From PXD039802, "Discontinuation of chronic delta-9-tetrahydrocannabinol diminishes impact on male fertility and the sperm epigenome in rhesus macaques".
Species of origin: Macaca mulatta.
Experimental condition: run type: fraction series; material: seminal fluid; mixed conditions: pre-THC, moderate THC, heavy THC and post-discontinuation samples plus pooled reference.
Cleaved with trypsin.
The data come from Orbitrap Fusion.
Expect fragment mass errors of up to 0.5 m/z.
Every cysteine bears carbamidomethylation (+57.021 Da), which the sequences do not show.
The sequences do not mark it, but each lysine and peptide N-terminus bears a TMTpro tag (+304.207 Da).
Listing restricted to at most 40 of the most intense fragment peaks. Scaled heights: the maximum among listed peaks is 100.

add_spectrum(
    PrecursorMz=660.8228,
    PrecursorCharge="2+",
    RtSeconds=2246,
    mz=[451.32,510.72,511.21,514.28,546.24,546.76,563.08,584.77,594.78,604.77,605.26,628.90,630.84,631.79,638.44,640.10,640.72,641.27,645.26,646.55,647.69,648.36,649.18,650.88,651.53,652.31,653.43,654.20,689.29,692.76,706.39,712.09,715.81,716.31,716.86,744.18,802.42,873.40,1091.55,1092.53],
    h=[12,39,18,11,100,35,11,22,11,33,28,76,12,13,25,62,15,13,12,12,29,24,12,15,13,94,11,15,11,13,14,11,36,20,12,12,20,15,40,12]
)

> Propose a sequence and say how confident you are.
SCHLAM[+15.9949]APN
Match confidence: 98%
Other contenders: none

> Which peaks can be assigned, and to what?
b6^2+: 510.72
b7^2+: 546.24
parent-18^2+: 652.31
b3: 689.29
b4: 802.42
b5: 873.40
b7: 1091.55
b7 M+1: 1092.53